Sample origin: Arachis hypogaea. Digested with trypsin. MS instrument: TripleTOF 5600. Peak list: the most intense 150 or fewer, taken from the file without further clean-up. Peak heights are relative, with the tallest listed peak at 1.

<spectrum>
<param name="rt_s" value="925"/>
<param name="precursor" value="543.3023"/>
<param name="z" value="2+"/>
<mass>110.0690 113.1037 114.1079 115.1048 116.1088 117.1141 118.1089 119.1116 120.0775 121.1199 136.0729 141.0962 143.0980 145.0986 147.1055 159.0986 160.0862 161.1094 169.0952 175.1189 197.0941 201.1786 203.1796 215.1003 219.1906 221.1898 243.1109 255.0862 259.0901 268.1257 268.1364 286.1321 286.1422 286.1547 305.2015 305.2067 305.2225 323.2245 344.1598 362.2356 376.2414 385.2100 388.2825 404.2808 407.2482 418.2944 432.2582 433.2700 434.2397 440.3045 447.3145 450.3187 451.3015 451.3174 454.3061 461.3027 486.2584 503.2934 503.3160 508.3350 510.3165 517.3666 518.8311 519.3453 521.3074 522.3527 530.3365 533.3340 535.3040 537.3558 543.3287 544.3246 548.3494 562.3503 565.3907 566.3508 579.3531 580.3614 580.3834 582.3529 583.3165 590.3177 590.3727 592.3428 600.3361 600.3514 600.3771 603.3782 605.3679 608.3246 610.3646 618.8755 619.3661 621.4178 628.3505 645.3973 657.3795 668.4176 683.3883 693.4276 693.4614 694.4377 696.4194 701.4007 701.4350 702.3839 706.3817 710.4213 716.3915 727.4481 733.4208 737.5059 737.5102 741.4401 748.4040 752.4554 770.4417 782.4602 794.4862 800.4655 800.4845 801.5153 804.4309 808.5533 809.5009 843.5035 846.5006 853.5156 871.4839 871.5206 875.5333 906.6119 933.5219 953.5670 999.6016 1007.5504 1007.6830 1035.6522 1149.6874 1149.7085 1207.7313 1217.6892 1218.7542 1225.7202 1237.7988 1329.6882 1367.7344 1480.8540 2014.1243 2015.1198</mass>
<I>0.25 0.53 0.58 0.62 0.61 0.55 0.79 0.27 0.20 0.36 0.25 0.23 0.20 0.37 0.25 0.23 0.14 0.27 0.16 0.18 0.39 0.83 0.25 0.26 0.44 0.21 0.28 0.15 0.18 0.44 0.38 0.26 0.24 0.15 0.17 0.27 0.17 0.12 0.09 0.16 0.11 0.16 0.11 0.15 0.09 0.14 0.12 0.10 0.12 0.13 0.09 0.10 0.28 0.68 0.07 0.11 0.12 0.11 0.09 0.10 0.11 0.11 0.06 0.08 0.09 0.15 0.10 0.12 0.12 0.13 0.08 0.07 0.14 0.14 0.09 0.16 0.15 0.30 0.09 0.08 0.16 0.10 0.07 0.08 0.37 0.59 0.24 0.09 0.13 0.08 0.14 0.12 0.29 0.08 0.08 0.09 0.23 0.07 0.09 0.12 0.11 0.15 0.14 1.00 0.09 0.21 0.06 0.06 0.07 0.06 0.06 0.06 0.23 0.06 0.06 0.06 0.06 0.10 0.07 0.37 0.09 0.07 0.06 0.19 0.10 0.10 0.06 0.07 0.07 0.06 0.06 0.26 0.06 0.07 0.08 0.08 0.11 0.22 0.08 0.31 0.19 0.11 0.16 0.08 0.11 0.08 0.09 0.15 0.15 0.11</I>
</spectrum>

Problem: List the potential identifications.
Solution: (+42.01)-ATAVTPASLGR (99%)

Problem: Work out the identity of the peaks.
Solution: 701.4007 y7 | 118.1089 reporter | 115.1048 reporter | 116.1088 reporter | 600.3514 y6 | 114.1079 reporter | 117.1141 reporter | 113.1037 reporter | 268.1257 b3-18 | 197.0941 b2-18 | 800.4655 y8 | 121.1199 reporter | 119.1116 reporter | 215.1003 b2 | 286.1422 b3 | 175.1189 y1 | 583.3165 b6 | 385.2100 b4 | 432.2582 y4 | 486.2584 b5 | 503.2934 y5 | 782.4602 y8-18 | 683.3883 y7-18 | 871.5206 y9

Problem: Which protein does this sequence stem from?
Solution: Mitotic checkpoint protein (Ahy_B09g100011, A0A444XVH5), residues 2 to 12; the same sequence is also encoded elsewhere (other genes: 1).

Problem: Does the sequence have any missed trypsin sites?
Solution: Zero.

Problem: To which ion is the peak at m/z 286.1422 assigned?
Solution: m/z 286.1422 is labelled b3, which refers to the first 3 residues (ATA), charge 1+.

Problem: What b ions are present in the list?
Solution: b2, b3, b4, b5 and b6.